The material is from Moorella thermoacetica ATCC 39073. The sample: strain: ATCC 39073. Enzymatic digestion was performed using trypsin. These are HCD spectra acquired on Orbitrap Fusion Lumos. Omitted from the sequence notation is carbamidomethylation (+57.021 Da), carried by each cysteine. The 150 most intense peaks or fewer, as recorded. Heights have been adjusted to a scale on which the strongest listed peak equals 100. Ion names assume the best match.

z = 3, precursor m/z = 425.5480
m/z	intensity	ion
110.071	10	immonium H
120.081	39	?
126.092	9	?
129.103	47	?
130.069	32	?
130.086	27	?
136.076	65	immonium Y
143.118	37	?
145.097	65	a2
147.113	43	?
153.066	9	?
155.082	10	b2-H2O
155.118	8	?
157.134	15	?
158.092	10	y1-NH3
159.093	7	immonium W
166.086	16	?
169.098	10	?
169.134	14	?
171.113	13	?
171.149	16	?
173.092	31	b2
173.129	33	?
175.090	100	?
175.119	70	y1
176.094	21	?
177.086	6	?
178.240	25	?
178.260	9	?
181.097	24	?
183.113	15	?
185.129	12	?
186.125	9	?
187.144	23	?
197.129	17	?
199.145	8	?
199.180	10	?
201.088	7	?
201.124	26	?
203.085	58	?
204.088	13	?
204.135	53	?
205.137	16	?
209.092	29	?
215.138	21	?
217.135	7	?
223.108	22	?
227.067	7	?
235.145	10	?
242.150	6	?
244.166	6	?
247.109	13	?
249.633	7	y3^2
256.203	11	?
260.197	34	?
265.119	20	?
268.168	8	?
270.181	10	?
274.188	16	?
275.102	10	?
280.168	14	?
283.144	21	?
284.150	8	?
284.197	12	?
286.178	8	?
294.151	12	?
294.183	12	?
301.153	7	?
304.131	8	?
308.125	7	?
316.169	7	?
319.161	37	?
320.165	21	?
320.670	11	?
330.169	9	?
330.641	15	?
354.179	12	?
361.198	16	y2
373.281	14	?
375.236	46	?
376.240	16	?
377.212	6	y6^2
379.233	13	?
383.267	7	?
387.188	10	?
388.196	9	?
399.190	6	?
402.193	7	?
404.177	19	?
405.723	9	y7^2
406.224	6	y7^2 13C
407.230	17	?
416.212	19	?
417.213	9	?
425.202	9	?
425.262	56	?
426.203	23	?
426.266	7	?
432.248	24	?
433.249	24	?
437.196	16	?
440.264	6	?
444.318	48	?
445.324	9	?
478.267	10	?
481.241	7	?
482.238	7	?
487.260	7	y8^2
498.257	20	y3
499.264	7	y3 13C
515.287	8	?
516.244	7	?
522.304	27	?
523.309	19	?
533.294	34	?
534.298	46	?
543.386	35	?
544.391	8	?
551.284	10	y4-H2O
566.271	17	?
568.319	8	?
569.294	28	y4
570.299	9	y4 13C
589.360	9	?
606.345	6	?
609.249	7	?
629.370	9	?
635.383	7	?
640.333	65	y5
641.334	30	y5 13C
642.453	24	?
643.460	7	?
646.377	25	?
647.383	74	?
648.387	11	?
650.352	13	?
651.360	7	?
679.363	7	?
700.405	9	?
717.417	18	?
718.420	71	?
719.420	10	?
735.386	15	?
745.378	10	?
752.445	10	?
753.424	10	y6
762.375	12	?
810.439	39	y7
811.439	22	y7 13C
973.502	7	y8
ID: TAEYGIAAHWR
Probability correct: 99%
Other contenders: none
Modified residues: none
Mass error: +1.4 ppm
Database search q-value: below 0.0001
Precursor neutral mass: 1273.622 Da
Order taken from the database: T1-A2
Probable second peptide in the scan: MALTLDGK, 2+, precursor 424.73. Ions: y1 147.113, b2 203.085, y2 204.135, b3 316.169, y3 319.161, y4 432.248, y5 533.294, y6 646.377, y7 717.417